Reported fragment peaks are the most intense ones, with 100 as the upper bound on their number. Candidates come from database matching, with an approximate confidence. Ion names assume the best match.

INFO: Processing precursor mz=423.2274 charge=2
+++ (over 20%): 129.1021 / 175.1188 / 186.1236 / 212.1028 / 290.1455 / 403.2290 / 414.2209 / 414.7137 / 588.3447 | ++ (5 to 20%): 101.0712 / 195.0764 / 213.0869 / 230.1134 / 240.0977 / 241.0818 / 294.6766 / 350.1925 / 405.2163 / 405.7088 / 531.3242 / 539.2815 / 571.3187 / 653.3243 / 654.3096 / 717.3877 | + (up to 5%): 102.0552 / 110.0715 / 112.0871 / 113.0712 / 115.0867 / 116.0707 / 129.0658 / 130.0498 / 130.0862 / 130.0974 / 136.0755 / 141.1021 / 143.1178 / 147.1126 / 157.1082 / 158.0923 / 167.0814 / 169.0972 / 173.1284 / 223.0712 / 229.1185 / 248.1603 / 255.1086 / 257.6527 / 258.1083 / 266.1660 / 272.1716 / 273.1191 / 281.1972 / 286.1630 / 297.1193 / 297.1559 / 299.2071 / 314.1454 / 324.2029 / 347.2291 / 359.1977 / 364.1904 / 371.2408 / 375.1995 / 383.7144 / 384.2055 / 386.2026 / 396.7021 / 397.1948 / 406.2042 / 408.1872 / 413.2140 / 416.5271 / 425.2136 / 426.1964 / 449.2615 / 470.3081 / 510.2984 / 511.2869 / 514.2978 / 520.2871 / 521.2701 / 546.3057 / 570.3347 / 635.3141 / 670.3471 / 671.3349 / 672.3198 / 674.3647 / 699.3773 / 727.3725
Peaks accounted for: y1 (175.1188) | y2 (290.1455) | y3 (403.2290) | y4 (531.3242) | y4(2+) (266.1660) | y5 (588.3447) | y5(2+) (294.6766) | y6 (717.3877) | y6(2+) (359.1977) | b2 (258.1083) | b6 (671.3349) | y1-H2O (157.1082) | y1-NH3 (158.0923) | y2-NH3 (273.1191) | y3-NH3 (386.2026) | y4-NH3 (514.2978) | y4-NH3(2+) (257.6527) | y5-NH3 (571.3187) | y5-NH3(2+) (286.1630) | y6-H2O (699.3773) | y6-H2O(2+) (350.1925) | b2-H2O (240.0977) | b2-NH3 (241.0818) | b3-H2O (297.1193) | b4-H2O (425.2136) | b4-NH3 (426.1964) | b5-NH3 (539.2815) | b6-H2O (653.3243) | b6-NH3 (654.3096) | a1 (101.0712) | a2 (230.1134) | parent-H2O(2+) (414.2209) | parent-NH3(2+) (414.7137) | int. GK (186.1236) | int. LN[Deamidated] (229.1185) | int. GKL (299.2071) | imm E (102.0552) | imm R-NH3 (112.0871)
Best match: QEGKLN[Deamidated]R, confident, 99%
Molecular formula: C34H60N12O13
Calculated monoisotopic mass: 844.4403 Da
Error: -0.0 ppm
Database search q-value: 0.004

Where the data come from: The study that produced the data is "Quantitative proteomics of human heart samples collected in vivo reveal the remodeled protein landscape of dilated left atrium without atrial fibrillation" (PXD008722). The sample was sourced from Homo sapiens. The sample: material: right atrium biopsy; clinical group: mitral valve regurgitation; fraction: 2. Digestion: trypsin. These are HCD spectra acquired on Q Exactive.